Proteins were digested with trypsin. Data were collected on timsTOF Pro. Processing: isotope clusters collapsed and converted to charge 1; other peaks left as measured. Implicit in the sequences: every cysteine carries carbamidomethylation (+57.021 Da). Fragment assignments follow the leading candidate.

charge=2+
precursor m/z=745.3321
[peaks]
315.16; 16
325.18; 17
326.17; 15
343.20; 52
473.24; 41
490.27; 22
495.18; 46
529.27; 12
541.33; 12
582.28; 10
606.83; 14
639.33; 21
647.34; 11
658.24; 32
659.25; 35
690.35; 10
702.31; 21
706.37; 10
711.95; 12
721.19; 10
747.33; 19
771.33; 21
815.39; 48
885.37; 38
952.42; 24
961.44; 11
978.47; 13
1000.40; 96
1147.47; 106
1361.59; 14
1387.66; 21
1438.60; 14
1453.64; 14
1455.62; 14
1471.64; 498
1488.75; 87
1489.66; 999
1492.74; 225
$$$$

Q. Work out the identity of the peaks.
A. 325.18 (b2-18), 326.17 (b2-17), 343.20 (b2), 473.24 (b3-17), 490.27 (b3), 495.18 (y3), 658.24 (y4), 702.31 (b5-17), 771.33 (y5), 815.39 (b6-17), 885.37 (y6), 978.47 (b7-17), 1000.40 (y7), 1147.47 (y8), 1361.59 (y9), 1489.66 (precursor)

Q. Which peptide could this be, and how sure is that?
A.
* QK[hydroxyisobutyryl]FDNLYCCR, probability 0.90

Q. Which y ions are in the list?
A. y3, y4, y5, y6, y7, y8 and y9.

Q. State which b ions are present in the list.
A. b2 and b3.

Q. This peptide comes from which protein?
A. Putative adenosylhomocysteinase 3 (Ahcyl2, Q68FL4), residues 368 to 377 (other genes whose proteins hold it: 1).